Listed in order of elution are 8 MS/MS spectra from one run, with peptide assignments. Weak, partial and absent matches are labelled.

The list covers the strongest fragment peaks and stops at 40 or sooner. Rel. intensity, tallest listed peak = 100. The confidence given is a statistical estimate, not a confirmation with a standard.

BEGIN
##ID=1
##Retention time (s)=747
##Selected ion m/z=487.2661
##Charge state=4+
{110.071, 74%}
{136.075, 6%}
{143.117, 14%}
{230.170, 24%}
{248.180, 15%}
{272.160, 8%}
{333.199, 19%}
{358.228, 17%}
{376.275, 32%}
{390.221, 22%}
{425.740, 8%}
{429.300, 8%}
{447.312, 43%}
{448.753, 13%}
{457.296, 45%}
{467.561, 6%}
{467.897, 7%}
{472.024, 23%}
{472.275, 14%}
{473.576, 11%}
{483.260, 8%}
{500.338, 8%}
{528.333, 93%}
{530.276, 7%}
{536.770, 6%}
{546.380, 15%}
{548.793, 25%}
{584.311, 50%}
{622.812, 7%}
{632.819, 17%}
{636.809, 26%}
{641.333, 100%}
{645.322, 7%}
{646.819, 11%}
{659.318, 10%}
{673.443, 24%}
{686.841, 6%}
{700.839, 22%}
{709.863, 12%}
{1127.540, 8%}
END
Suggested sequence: [TMT6plex]-GAVAHNAAEAEQVAK[TMT6plex] with a sodium ion in place of a proton (+21.982 Da); the site is not settled
P(correct): 0.90
Precursor neutral mass: 1945.035 Da
Fragment matches:
mz,ion
376.28,y1 +K[TMT6plex]
447.31,y2 +A
546.38,y3 +V
448.75,y6 2+ +AE[Cation:Na]Q
548.79,y8 2+ +AE
584.31,y9 2+ +A
641.33,y10 2+ +N
709.86,y11 2+ +H
473.58,y11 3+
530.28,y13 3+ +VA
358.23,b2 +[TMT6plex]-GA
457.30,b3 +V
528.33,b4 +A
333.20,b5 2+ +H
390.22,b6 2+ +N
425.74,b7 2+ +A
636.81,b11 2+
700.84,b12 2+ +Q
632.82,y10-NH3 2+
429.30,a3
500.34,a4
110.07,H immonium
230.17,whole tag

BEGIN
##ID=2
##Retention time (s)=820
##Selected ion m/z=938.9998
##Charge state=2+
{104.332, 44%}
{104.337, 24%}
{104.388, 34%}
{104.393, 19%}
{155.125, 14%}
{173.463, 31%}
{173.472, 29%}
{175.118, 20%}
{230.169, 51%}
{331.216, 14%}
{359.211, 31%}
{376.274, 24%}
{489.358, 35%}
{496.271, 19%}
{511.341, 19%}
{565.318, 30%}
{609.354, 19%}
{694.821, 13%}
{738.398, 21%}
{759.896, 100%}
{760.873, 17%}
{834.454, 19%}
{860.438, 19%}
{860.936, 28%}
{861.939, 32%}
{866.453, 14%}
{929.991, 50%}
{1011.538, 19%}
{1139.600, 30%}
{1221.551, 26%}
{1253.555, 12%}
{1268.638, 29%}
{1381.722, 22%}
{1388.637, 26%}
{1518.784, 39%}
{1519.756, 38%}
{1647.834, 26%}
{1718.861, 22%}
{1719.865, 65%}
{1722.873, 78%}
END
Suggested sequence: [TMT6plex]-EHLEQHYAELK[TMT6plex] with a sodium ion in place of a proton (+21.982 Da); the site is not settled
P(correct): 0.90
Precursor neutral mass: 1875.985 Da
Fragment matches:
mz,ion
376.27,y1 +K[TMT6plex]
489.36,y2 +L
1011.54,y6
1139.60,y7 +Q
1268.64,y8 +E
1381.72,y9 +L
1518.78,y10 +H
759.90,y10 2+
359.21,b1 +[TMT6plex]-E
496.27,b2 +H
609.35,b3 +L
738.40,b4 +E
866.45,b5 +Q
1388.64,b9
694.82,b9 2+
331.22,a1
929.99,prec-H2O 2+
230.17,whole tag

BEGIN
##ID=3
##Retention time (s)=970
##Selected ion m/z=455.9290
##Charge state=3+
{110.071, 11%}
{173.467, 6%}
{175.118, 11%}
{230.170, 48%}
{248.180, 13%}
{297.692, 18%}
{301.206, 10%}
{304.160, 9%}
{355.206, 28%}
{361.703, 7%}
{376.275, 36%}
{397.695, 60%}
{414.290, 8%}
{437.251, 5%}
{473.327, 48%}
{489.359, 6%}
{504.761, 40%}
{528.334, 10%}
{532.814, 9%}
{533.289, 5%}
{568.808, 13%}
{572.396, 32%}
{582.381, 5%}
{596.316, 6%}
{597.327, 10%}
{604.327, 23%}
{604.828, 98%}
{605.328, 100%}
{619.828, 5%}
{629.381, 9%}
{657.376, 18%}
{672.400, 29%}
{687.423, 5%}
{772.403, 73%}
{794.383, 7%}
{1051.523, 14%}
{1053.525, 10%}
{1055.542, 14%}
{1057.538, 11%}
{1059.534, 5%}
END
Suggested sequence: [TMT6plex]-ALNEDVPK[TMT6plex] with a sodium ion in place of a proton (+21.982 Da); the site is not settled
P(correct): 0.90
Precursor neutral mass: 1364.765 Da
Fragment matches:
mz,ion
376.28,y1 +K[TMT6plex]
473.33,y2 +P
572.40,y3 +V
355.21,y4 2+ +D[Cation:Na]
533.29,y7 2+ +LNE
301.21,b1 +[TMT6plex]-A
414.29,b2 +L
528.33,b3 +N
657.38,b4 +E
794.38,b5 +D[Cation:Na]
629.38,a4
230.17,whole tag

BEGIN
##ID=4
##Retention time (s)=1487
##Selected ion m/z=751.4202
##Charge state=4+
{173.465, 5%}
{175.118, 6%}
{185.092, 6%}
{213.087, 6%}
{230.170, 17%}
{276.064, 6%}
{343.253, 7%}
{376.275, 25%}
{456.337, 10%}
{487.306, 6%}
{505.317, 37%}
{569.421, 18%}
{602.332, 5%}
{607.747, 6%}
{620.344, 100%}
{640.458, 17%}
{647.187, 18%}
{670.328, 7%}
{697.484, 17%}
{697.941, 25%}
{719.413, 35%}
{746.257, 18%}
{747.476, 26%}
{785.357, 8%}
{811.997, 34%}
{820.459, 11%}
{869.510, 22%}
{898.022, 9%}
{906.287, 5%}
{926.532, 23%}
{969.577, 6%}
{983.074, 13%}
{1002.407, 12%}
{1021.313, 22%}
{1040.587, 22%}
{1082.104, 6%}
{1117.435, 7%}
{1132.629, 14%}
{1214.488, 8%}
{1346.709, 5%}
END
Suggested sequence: [TMT6plex]-ILIAGPNEK[TMT6plex]VEN[Deamidated]GGLDTTVDEK[TMT6plex] as its M+2 isotope
P(correct): 0.90
Modifications: a TMT 6/10/11-plex tag on the N-terminus, a TMT 6/10/11-plex tag on K9, deamidation on N12 and a TMT 6/10/11-plex tag on K22; Explained intensity: 77%; Bonds covered: 18 of 21; Precursor neutral mass: 3001.652 Da (M+2 peak)
Fragment matches:
mz,ion
376.28,y1 +K[TMT6plex]
505.32,y2 +E
620.34,y3 +D
719.41,y4 +V
820.46,y5 +T
343.25,b1 +[TMT6plex]-I
456.34,b2 +L
569.42,b3 +I
640.46,b4 +A
697.48,b5 +G
697.94,b9 2+
747.48,b10 2+ +V
812.00,b11 2+ +E
869.51,b12 2+ +N[Deamidated]
898.02,b13 2+ +G
926.53,b14 2+ +G
983.07,b15 2+ +L
1040.59,b16 2+ +D
487.31,y2-H2O
602.33,y3-H2O
1082.10,b17-H2O 2+
1132.63,b18-H2O 2+
230.17,whole tag

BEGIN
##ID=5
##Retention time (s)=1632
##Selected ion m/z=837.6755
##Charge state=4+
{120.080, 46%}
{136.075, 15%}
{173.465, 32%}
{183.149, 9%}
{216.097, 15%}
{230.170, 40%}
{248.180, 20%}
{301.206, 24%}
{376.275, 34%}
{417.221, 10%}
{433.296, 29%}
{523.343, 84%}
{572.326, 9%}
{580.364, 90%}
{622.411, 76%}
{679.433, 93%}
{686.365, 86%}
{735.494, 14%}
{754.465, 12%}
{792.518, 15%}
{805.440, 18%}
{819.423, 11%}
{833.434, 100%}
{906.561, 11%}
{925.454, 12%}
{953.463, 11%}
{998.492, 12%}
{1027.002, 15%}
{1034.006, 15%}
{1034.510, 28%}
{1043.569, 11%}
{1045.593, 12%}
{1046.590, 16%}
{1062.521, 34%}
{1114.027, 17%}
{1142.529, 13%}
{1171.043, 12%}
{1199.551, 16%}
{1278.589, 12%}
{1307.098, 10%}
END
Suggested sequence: [TMT6plex]-APSSNFPIENVNH[Carbamidomethyl]PDFAC[Carbamidomethyl]NTNIVFK[TMT6plex]
P(correct): 0.55
Not ruled out: [TMT6plex]-APSSNFPIENVNHPD[Carbamidomethyl]FAC[Carbamidomethyl]NTNIVFK[TMT6plex] (0.10)
The peaks do not settle the modification site.
Precursor neutral mass: 3346.673 Da
Fragment matches under the best match:
mz,ion
376.28,y1 +K[TMT6plex]
523.34,y2 +F
622.41,y3 +V
735.49,y4 +I
301.21,b1 +[TMT6plex]-A
572.33,b4 +PSS
686.37,b5 +N
833.43,b6 +F
1043.57,b8 +PI
953.46,b15 2+
1027.00,b16 2+ +F
1062.52,b17 2+ +A
1142.53,b18 2+ +C[Carbamidomethyl]
1199.55,b19 2+ +N
1307.10,b21 2+ +TN
805.44,a6
216.10,NT internal
120.08,F immonium
230.17,whole tag

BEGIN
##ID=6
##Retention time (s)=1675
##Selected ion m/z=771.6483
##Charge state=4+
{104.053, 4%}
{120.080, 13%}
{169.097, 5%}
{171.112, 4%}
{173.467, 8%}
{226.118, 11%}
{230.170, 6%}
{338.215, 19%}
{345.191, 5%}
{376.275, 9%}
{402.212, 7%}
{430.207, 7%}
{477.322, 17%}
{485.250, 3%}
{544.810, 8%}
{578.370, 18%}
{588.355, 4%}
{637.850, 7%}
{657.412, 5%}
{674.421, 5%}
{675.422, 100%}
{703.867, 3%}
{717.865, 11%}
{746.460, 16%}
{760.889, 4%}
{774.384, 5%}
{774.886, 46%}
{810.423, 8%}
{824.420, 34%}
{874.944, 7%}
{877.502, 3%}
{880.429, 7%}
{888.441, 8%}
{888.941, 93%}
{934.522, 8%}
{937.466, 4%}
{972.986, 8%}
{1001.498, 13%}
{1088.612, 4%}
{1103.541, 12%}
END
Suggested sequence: [TMT6plex]-K[TMT6plex]EWGEWC[Carbamidomethyl]NVEPAGFGMAPTTK[TMT6plex] as its M+1 isotope
P(correct): 0.99
Modifications: a TMT 6/10/11-plex tag on the N-terminus, a TMT 6/10/11-plex tag on K1, carbamidomethylation on C7 and a TMT 6/10/11-plex tag on K21; Explained intensity: 87%; Bonds covered: 16 of 20; Precursor neutral mass: 3082.564 Da (M+1 peak)
Fragment matches:
mz,ion
376.28,y1 +K[TMT6plex]
477.32,y2 +T
578.37,y3 +T
675.42,y4 +P
338.22,y4 2+
746.46,y5 +A
877.50,y6 +M
934.52,y7 +G
1088.61,b5
544.81,b5 2+
637.85,b6 2+ +W
717.87,b7 2+ +C[Carbamidomethyl]
774.89,b8 2+ +N
824.42,b9 2+ +V
888.94,b10 2+ +E
937.47,b11 2+ +P
972.99,b12 2+ +A
1001.50,b13 2+ +G
1103.54,b15 2+ +FG
657.41,y4-H2O
880.43,b10-NH3 2+
169.10,PA internal
226.12,PAG internal
430.21,PAGFG internal
104.05,M immonium
120.08,F immonium
230.17,whole tag

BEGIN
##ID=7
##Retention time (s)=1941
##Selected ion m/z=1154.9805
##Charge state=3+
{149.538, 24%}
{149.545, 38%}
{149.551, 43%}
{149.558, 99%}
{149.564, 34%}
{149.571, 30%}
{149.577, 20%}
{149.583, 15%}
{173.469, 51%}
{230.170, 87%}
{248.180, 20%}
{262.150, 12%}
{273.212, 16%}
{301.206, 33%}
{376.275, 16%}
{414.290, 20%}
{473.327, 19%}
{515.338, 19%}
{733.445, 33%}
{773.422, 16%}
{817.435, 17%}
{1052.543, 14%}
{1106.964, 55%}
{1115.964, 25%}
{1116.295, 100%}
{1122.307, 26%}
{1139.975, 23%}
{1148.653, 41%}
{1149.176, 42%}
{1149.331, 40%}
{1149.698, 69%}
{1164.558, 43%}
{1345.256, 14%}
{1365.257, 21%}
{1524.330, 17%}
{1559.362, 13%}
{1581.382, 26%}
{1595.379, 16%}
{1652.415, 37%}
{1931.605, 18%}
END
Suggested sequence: [TMT6plex]-ALTEEEFDTLVRPELMIGPK[TMT6plex]PYK[TMT6plex]P as its M+2 isotope
P(correct): 0.90
Modifications: a TMT 6/10/11-plex tag on the N-terminus, a TMT 6/10/11-plex tag on K20 and a TMT 6/10/11-plex tag on K23; Explained intensity: 26%; Bonds covered: 9 of 23; Precursor neutral mass: 3461.920 Da (M+2 peak)
Fragment matches:
mz,ion
473.33,y2 +K[TMT6plex]P
733.45,y4 +PY
1524.33,y22 2+
301.21,b1 +[TMT6plex]-A
414.29,b2 +L
515.34,b3 +T
773.42,b5 +EE
1164.56,b8 +EFD
817.44,b12 2+
1052.54,b16 2+
273.21,a1
230.17,whole tag

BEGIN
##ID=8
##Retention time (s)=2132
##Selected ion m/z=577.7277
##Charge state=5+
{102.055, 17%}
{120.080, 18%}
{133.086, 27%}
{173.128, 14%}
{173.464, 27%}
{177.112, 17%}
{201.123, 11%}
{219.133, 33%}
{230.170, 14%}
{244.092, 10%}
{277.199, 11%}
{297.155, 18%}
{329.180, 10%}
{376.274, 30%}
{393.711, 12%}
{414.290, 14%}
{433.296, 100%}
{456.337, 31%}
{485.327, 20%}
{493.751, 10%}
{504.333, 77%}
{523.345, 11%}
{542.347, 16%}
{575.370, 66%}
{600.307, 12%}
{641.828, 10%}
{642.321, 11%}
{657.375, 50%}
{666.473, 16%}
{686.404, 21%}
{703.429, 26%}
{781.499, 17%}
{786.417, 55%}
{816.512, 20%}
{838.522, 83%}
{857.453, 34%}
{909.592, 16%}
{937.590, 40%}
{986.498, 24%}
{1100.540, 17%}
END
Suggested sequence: [TMT6plex]-LAAGDEAENVTVQIIGGTVLQAAGK[TMT6plex] as its M+1 isotope
P(correct): 0.95
Modifications: a TMT 6/10/11-plex tag on the N-terminus and a TMT 6/10/11-plex tag on K25; Explained intensity: 61%; Bonds covered: 14 of 24; Precursor neutral mass: 2883.602 Da (M+1 peak)
Fragment matches:
mz,ion
376.27,y1 +K[TMT6plex]
433.30,y2 +G
504.33,y3 +A
575.37,y4 +A
703.43,y5 +Q
816.51,y6 +L
414.29,b2 +[TMT6plex]-LA
485.33,b3 +A
542.35,b4 +G
657.38,b5 +D
786.42,b6 +E
857.45,b7 +A
986.50,b8 +E
1100.54,b9 +N
686.40,y5-NH3
173.13,VT-CO internal
201.12,VT internal
244.09,EN internal
329.18,TVQ internal
102.06,E immonium
230.17,whole tag

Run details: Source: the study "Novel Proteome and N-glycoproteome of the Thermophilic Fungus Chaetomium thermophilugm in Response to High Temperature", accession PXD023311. Sampled organism(s): Thermochaetoides thermophila. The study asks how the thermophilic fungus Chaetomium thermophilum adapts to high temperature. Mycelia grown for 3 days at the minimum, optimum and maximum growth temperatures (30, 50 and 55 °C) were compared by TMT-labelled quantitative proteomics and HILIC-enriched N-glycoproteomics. Experimental condition: strain: CGMCC 3.17990; material: mycelium; medium: CCM medium; time: 3 days growth; temperature: 30, 50 and 55 °C mixed in one TMT set; fraction: 9. The protein sample was treated with trypsin for digestion. Which instrument and fragmentation? Q Exactive Plus and HCD.